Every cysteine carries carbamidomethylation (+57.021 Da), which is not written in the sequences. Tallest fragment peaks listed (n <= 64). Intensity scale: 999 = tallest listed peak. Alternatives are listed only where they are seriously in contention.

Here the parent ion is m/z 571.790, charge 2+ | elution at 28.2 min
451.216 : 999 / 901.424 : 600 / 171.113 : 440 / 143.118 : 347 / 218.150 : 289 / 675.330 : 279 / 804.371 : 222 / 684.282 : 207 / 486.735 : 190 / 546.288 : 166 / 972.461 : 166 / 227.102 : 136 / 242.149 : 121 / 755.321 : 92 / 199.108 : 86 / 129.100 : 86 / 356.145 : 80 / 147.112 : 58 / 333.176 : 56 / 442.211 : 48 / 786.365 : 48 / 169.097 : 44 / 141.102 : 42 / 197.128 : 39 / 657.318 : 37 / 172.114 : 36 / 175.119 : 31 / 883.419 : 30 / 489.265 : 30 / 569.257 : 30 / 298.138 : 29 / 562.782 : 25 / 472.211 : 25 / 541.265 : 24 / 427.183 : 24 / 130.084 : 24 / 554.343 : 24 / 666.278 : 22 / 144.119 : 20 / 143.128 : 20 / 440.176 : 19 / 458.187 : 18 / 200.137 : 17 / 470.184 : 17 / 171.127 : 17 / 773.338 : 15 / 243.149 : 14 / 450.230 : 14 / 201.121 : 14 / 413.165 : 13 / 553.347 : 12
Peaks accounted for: y1 147.112 | y2 218.150 | y3 333.176 | y5 489.265 | y6 546.288 | y7 675.330 | y8 804.371 | y9 901.424 | y9(2+) 451.216 | y10 972.461 | y10(2+) 486.735 | b2 171.113 | b3 242.149 | y1-H2O 129.100 | y1-NH3 130.084 | y2-H2O 200.137 | y2-NH3 201.121 | y7-H2O 657.318 | y8-H2O 786.365 | y9-H2O 883.419 | y9-H2O(2+) 442.211 | b5-H2O 450.230 | a2 143.118 | prec-H2O(2+) 562.782 | int AP-CO 141.102 | int AP 169.097 | int PE-CO 199.108 | int PE 227.102 | int APE 298.138 | int PEE 356.145 | int PEEG 413.165 | int APEE 427.183 | int PEEGG 470.184 | int PEEGGV 569.257 | a2 M+1 144.119 | b2 M+1 172.114
First choice: GIAPEEGGVDAK - near certain
Mods: none | Molecular formula: C48H79N13O19 | Explained intensity: 89% | Protein match: Zinc finger C3HC-type protein 1 (ZC3HC1, Q86WB0) | Location: 39-50 | Measured neutral mass: 1141.565 Da

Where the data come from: In terms of species, the sample is from Homo sapiens. Fragmentation type: HCD.